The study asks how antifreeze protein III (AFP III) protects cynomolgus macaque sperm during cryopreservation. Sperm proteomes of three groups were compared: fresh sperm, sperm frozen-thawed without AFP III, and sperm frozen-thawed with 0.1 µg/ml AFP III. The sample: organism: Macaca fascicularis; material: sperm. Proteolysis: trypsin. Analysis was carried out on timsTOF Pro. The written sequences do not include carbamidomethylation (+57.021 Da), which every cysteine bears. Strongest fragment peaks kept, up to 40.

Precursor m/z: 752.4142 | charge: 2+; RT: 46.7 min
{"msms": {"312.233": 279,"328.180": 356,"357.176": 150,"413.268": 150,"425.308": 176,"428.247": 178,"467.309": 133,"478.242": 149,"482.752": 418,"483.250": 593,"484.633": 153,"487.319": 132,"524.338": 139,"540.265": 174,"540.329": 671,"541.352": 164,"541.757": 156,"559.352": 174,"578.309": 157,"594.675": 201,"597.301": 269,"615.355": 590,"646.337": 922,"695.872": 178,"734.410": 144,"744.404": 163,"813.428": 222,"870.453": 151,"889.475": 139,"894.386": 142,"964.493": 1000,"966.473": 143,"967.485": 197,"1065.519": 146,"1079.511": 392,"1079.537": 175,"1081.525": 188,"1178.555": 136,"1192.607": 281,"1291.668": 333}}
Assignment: LVVLDPDHPLMVR (firm)
Molecular formula: C68H114N18O18S | Share of listed intensity explained: 52% | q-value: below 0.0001 | Precursor neutral mass: 1502.814 Da
Peak annotations: 312.233 = b3, 425.308 = b4, 482.752 = y8^2+, 540.265 = y9^2+, 540.329 = b5, 615.355 = y5, 646.337 = y11^2+, 695.872 = y12^2+, 734.410 = b7-18, 889.475 = b8, 964.493 = y8, 1079.537 = y9, 1192.607 = y10, 1291.668 = y11